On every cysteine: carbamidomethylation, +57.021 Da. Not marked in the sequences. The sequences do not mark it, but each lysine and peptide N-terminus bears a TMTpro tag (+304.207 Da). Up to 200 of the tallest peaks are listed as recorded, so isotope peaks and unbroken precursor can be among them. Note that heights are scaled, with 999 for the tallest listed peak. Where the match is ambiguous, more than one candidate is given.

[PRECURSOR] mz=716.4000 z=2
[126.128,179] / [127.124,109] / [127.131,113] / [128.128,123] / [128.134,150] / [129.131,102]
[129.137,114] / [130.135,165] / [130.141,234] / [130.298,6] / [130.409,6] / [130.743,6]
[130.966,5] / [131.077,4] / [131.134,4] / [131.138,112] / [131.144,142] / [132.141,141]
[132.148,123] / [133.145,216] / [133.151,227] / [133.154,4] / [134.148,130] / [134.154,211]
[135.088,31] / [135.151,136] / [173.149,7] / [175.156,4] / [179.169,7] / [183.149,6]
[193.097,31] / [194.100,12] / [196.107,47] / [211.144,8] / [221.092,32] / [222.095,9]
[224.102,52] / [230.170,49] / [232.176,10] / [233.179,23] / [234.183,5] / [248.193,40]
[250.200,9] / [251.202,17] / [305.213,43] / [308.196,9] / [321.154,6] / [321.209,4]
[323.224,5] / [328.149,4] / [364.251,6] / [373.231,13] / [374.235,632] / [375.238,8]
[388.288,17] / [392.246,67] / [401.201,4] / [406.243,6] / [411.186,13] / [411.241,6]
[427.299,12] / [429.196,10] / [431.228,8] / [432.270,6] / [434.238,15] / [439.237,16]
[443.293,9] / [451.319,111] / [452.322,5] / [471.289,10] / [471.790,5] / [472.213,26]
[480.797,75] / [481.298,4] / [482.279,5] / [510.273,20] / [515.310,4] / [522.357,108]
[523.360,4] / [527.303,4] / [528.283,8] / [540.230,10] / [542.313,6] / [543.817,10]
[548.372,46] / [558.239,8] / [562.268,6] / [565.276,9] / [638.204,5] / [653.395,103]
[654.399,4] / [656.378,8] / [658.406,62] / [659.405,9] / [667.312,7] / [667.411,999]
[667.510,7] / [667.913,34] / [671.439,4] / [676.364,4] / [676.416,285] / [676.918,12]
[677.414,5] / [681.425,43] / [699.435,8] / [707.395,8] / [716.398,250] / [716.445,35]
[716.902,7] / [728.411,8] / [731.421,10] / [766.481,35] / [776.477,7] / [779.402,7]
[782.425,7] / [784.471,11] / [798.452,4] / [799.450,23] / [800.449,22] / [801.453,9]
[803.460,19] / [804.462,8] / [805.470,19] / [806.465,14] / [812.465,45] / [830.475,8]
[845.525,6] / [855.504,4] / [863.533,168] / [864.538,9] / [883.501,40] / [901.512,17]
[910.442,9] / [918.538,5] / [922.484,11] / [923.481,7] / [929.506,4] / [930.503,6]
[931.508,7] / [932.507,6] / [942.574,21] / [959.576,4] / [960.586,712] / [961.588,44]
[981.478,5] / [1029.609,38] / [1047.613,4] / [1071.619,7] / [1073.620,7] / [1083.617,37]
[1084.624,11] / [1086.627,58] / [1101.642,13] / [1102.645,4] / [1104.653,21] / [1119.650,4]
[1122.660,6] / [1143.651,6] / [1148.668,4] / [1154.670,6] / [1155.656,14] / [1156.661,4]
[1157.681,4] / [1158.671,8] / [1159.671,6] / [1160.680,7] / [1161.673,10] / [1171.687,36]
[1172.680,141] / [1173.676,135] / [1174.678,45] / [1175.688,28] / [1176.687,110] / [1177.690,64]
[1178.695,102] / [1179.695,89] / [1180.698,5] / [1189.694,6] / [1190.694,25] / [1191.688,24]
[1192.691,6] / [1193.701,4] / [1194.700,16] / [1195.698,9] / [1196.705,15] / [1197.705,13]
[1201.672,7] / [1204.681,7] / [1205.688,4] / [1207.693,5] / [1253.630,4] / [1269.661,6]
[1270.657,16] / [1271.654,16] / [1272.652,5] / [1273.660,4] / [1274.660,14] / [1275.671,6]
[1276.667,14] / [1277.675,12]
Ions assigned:
* 126.13 = reporter
* 127.12 = reporter
* 127.13 = reporter
* 128.13 = reporter
* 128.13 = reporter
* 129.13 = reporter
* 129.14 = reporter
* 130.14 = reporter
* 130.14 = reporter
* 131.13 = reporter
* 131.14 = reporter
* 131.14 = reporter
* 132.14 = reporter
* 132.15 = reporter
* 133.15 = reporter
* 133.15 = reporter
* 133.15 = reporter
* 134.15 = reporter
* 134.15 = reporter
* 135.15 = reporter
* 183.15 = int(PL-CO)
* 211.14 = int(PL)
* 305.21 = tag ion
* 308.20 = int(PPL)
* 432.27 = y5^2+
* 439.24 = int(PPLM)
* 451.32 = y1
* 452.32 = y1 13C
* 471.29 = b2-H3PO4
* 472.21 = b1
* 480.80 = y6^2+
* 481.30 = y6^2+ 13C
* 510.27 = int(PPLMA)
* 522.36 = y2
* 523.36 = y2 13C
* 653.40 = y3
* 654.40 = y3 13C
* 667.41 = prec-H3PO4^2+
* 667.91 = prec-H3PO4^2+ 13C
* 681.43 = b4-H3PO4
* 707.40 = prec-H2O^2+
* 716.40 = prec^2+
* 716.90 = prec^2+ 13C
* 766.48 = y4
* 779.40 = b4
* 812.47 = b5-H3PO4
* 863.53 = y5
* 864.54 = y5 13C
* 883.50 = b6-H3PO4
* 910.44 = b5
* 960.59 = y6
* 961.59 = y6 13C
* 981.48 = b6
First choice: S(+79.97)PPLMAK
ID confidence: confident, 99%
PTMs: phosphorylation on S1 | Formula: C49[13C]14H109N10[15N]4O18PS | Theoretical neutral mass: 1430.7854 Da | Mass error: +0.1 ppm | Share of listed intensity explained: 63% | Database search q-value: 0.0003 | Protein's organism: Homo sapiens | Stretches of unproven order: none

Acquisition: Sample origin: Homo sapiens. Experimental condition: run type: fraction series; extract: Fe-NTA phosphopeptide enrichment; fraction: 7. The protease used was trypsin. Instrument used: Orbitrap Ascend. Fragmentation used: HCD.